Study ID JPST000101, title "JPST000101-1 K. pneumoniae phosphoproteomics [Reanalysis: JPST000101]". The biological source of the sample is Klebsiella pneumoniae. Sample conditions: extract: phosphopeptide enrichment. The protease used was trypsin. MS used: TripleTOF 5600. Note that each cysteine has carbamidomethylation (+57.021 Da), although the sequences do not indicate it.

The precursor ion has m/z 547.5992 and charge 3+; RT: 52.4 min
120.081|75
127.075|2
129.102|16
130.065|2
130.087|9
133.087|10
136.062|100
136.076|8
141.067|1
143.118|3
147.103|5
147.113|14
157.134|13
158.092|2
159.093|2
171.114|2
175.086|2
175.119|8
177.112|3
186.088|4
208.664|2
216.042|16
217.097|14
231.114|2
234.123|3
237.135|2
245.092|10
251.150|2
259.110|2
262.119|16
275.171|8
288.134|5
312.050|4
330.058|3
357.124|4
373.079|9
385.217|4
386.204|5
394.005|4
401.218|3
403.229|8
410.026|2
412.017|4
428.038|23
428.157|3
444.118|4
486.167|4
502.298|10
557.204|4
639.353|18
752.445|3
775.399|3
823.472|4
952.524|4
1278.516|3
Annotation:
imm F 120.08
y(1)-18 129.10
y(1)-17 130.09
imm Y 136.08
y(1) 147.11
imm Y(ph) 216.04
a(2) 234.12
b(2)-17 245.09
b(2) 262.12
y(3) 275.17
y(4)-18 385.22
y(4)-17 386.20
y(4) 403.23
internal-ALY[Phospho] 428.16
internal-Y[Phospho]EA 444.12
internal-LY[Phospho]E 486.17
y(5) 502.30
internal-ALY[Phospho]E 557.20
y(6) 639.35
y(7) 752.45
y(8) 823.47
y(9) 952.52
Best hit: FNALY[Phospho]EAIHVQGAK
Conf.: firm, 99%
Runners-up: nothing close
Modified residues: phosphorylation on Y5 | Matched intensity: 50% | Backbone bonds with an ion: 9 of 13 | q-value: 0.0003 | Observed mass: 1639.776 Da